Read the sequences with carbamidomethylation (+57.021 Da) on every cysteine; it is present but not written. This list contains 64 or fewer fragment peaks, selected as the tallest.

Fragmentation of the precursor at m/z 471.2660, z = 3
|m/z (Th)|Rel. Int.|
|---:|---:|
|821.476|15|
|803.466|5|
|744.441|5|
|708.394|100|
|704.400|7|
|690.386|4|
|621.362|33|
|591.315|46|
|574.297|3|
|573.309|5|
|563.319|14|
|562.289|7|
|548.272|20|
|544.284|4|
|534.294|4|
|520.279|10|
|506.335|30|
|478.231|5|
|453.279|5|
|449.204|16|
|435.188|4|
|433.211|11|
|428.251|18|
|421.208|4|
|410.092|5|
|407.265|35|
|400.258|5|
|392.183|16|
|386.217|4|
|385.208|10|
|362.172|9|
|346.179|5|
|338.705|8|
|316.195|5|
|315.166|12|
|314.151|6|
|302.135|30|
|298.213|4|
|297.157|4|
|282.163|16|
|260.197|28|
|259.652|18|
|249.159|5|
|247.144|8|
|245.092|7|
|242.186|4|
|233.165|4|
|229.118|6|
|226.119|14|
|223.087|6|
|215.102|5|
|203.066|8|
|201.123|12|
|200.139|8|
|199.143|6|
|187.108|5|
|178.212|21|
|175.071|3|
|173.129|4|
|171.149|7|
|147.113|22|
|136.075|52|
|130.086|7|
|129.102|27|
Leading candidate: AKDLYLSDVFLK 99%
Molecular formula: C67H106N14O19
Calculated mass: 1410.7759 Da
Precursor mass error: +0.2 ppm
Bonds covered: 10 of 11
Ions assigned: 708.394: y_6+, 136.075: imm Y, 591.315: b_5+, 407.265: y_3+, 621.362: y_5+, 506.335: y_4+, 302.135: int SDV, 260.197: y_2+, 129.102: y_1-H2O+, 147.113: y_1+, 428.251: b_4+, 392.183: int DLY, 449.204: int SDVF, 821.476: y_7+, 563.319: a_5+, 201.123: int LS, 315.166: b_3+, 520.279: int KDLY, 362.172: int DVF, 200.139: b_2+, 203.066: int SD, 247.144: int VF, 130.086: y_1-NH3+, 704.400: b_6+, 229.118: int DL, 573.309: b_5-H2O+, 187.108: int DV-CO, 400.258: a_4+, 215.102: int DV, 803.466: y_7-H2O+, 690.386: y_6-H2O+, 297.157: b_3-H2O+, 242.186: y_2-H2O+, 173.129: int LS-CO, 175.071: int SD-CO

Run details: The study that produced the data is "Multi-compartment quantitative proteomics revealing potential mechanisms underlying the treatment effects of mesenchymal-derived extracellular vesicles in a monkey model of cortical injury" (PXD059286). Species sampled: Macaca mulatta. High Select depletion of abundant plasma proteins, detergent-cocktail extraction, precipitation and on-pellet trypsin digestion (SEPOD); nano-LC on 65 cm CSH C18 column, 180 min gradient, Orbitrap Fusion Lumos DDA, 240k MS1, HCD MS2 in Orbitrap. Conditions of this sample: material: depleted plasma; health: cortical injury of primary motor cortex; time: 14 days after injury (before second infusion). Protein cleavage by trypsin. These are HCD spectra acquired on Orbitrap Fusion Lumos.